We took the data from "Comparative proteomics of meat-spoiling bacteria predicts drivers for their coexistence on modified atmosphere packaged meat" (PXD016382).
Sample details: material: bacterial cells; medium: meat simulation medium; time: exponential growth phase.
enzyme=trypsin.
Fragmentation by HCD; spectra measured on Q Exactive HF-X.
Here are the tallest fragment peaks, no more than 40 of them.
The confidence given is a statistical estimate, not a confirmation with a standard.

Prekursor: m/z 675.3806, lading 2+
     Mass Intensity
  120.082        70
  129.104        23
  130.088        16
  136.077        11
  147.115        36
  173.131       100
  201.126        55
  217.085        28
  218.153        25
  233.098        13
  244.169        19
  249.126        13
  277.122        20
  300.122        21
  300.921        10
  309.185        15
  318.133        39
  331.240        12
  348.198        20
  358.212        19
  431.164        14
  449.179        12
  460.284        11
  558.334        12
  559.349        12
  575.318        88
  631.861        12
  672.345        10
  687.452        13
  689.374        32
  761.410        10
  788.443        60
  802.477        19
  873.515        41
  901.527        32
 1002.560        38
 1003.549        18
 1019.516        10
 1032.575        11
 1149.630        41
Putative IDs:
- SLFEADKVELAK - 0.99
Modified residues: none
Elemental formula: C61H100N14O20
Monoisotopic mass: 1348.7238 Da
Cleavages seen: 11 of 11
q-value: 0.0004
Measured neutral mass: 1348.747 Da
Residues the ladder does not order: none
Annotation: [(120.082, "imm(F)"), (129.104, "y1-H2O+"), (130.088, "y1-NH3+"), (147.115, "y1+"), (173.131, "a2+"), (201.126, "b2+"), (218.153, "y2+"), (249.126, "internal FE-CO"), (277.122, "internal FE"), (331.240, "y3+"), (348.198, "b3+"), (460.284, "y4+"), (559.349, "y5+"), (575.318, "y10++"), (631.861, "y11++"), (687.452, "y6+"), (802.477, "y7+"), (873.515, "y8+"), (1002.560, "y9+"), (1019.516, "b9+"), (1149.630, "y10+")]